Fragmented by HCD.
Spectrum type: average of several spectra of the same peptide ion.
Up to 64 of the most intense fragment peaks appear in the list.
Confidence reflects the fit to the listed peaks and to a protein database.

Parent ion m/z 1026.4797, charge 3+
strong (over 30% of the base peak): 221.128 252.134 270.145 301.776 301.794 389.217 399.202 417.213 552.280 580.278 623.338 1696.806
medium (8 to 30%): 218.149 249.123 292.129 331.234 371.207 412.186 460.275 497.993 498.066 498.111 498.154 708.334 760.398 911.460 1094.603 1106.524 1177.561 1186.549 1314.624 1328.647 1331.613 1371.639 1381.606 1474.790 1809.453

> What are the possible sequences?
PATFYQMQDNGKPVEGHASQMHYELAK - firm

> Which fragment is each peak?
- y(2), 218.149
- int(TF-CO), 221.128
- int(TF), 249.123
- b(3)-H2O, 252.134
- b(3), 270.145
- int(YQ), 292.129
- y(3), 331.234
- a(4), 389.217
- b(4)-H2O, 399.202
- int(TFY), 412.186
- b(4), 417.213
- y(4), 460.275
- a(5), 552.280
- b(5), 580.278
- y(5), 623.338
- b(6), 708.334
- y(6), 760.398
- y(9), 1106.524
- y(10), 1177.561
- y(11), 1314.624
- y(12), 1371.639
- b(12), 1381.606
- y(15), 1696.806

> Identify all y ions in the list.
y2, y3, y4, y5, y6, y9, y10, y11, y12 and y15.